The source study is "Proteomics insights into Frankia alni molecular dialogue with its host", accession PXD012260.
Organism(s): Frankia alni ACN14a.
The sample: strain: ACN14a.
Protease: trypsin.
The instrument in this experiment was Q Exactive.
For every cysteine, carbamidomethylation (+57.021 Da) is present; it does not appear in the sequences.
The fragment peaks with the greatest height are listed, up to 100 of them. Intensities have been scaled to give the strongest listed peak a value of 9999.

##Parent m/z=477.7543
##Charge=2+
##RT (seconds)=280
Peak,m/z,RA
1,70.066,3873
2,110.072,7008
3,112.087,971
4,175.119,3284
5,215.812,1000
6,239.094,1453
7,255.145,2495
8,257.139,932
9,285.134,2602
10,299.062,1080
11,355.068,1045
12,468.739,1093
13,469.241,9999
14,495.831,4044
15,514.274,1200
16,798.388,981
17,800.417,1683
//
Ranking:
  HFRGNAPR [90%]
Modified residues: none
Formula: C41H63N17O10
Precursor mass error: -0.3 ppm
Share of listed intensity explained: 76%
Stretches of unproven order: H1-F2, G4-P7
Ion assignments: 70.066 (imm. P) | 110.072 (imm. H) | 112.087 (imm. R-NH3) | 175.119 (y(1)) | 255.145 (y(2)-NH3) | 257.139 (a(2)) | 285.134 (b(2)) | 469.241 (p-NH3^2+) | 514.274 (y(5)) | 800.417 (y(7)-NH3)